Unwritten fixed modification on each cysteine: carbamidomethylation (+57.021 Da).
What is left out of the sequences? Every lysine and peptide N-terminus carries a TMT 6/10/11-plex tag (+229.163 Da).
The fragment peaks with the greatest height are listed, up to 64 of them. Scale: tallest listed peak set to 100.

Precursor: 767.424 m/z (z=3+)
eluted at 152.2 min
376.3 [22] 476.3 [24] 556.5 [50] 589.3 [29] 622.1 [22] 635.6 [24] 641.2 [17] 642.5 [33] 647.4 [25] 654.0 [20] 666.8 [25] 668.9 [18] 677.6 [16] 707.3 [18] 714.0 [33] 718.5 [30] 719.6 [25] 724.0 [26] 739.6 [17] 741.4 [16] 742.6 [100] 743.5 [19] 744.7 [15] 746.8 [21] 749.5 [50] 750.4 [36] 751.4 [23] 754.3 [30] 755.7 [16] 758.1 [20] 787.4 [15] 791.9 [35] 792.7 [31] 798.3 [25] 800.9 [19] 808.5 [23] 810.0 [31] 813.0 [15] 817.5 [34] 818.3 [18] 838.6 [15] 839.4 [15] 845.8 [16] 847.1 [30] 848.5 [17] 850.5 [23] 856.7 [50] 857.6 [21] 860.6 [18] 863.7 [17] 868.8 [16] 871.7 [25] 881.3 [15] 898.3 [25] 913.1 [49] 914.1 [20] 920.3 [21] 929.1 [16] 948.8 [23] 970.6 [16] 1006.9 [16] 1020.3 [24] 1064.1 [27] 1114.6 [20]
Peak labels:
476.3 y4
589.3 y5
718.5 y6
817.5 y7
668.9 y11²⁺
850.5 b6
622.1 b9²⁺
742.6 b11²⁺
791.9 b12²⁺
856.7 b13²⁺
913.1 b14²⁺
1020.3 b16²⁺
970.6 b15²⁺ or y17-H2O²⁺
Ranked matches:
* LPPEIANFMQLVELDVSR: probable, 90%
Modifications: only the fixed ones
Elemental formula: C101[13C]4H171N24[15N]O30S
Calculated mass: 2299.2449 Da
Intensity explained: 28%
Cleavages seen: 8 of 17
Protein match: Leucine-rich repeat-containing protein 1 (LRRC1, Q9BTT6)
Location: 74-91
Species: Homo sapiens
Measured neutral mass: 2299.250 Da

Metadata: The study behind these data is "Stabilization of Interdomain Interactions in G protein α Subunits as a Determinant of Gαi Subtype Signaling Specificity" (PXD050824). This one is from Homo sapiens. Digestion of the proteins employed trypsin. Data were collected with CID fragmentation on Orbitrap Fusion. Fragments were measured at unit resolution, so match them within 0.5 m/z.